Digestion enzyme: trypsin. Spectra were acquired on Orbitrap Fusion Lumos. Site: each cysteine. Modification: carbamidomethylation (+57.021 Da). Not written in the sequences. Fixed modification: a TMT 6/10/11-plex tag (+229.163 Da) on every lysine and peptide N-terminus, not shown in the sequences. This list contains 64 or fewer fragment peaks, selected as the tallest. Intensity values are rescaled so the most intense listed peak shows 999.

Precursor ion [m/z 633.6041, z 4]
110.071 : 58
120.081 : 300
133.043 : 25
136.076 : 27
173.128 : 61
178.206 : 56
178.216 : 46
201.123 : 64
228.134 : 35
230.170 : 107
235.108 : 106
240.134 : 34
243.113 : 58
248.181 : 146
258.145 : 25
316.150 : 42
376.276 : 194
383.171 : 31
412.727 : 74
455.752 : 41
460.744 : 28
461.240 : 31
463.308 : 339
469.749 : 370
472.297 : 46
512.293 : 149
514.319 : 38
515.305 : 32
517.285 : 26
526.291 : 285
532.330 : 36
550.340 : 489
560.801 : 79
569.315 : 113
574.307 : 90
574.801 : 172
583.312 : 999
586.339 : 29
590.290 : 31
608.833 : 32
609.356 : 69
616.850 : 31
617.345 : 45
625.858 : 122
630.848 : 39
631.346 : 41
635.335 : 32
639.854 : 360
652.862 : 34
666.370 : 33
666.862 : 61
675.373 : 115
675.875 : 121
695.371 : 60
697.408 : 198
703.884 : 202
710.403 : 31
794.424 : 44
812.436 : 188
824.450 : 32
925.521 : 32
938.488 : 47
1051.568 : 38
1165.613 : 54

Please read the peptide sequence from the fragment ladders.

For precursor m/z 633.6041 and charge 4+: neutral mass 2530.387 Da.

Beginning at water plus a proton (19.018), read the y ions from the C-terminus:
y1 376.276: +357.258 = K(+229.16)
y2 463.308: +87.032 = S
y3 550.340: +87.032 = S
y4 697.408: +147.068 = F
y5 812.436: +115.028 = D
y6 925.521: +113.085 = L/I
Interval from the last y ion to the full peptide (MH+): 1605.87 = a gap, not read here

b ladder (N-terminus first), start = proton (1.007):
b2 472.297: +471.290 = a gap (could be E + L/I, after taking off the terminal +229.16, in either order)
b3 609.356: +137.059 = H
b4 710.403: +101.047 = T
b5 824.450: +114.047 = N
b6 938.488: +114.038 = N
b7 1051.568: +113.080 = L/I
b8 1165.613: +114.045 = N

Across the two ladders, b 1165.613 to the complement of y 925.521: 441.27 = a gap, not read here

Result: [gap 471.290]HTNNLN[gap 441.27]LDFSSK, incomplete where a mass is shown. I and L are not distinguished.

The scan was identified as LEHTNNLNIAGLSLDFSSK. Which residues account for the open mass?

471.290 Da is (tmt)-LE, whose residues add up to 471.290.
441.27 Da is IAGLS, whose residues add up to 441.259.
Whole peptide: calculated 2530.380 Da, measured 2530.387.

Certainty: 99%
Peaks accounted for:
mz,ion
376.28,y1
463.31,y2
550.34,y3
697.41,y4
812.44,y5
925.52,y6
472.30,b2
609.36,b3
710.40,b4
824.45,b5
412.73,b5(2+)
938.49,b6
469.75,b6(2+)
1051.57,b7
526.29,b7(2+)
1165.61,b8
583.31,b8(2+)
639.85,b9(2+)
675.37,b10(2+)
703.88,b11(2+)
532.33,y3-H2O
794.42,y5-H2O
460.74,b6-H2O(2+)
461.24,b6-NH3(2+)
517.29,b7-H2O(2+)
574.31,b8-H2O(2+)
574.80,b8-NH3(2+)
630.85,b9-H2O(2+)
631.35,b9-NH3(2+)
666.37,b10-H2O(2+)
666.86,b10-NH3(2+)
695.37,b11-NH3(2+)
173.13,int LS-CO
201.12,int LS
228.13,int NL
235.11,int FS
240.13,int GLS-H2O
258.15,int GLS
316.15,int SLD
110.07,imm H
120.08,imm F
230.17,tag ion
675.88,b10(2+) isotope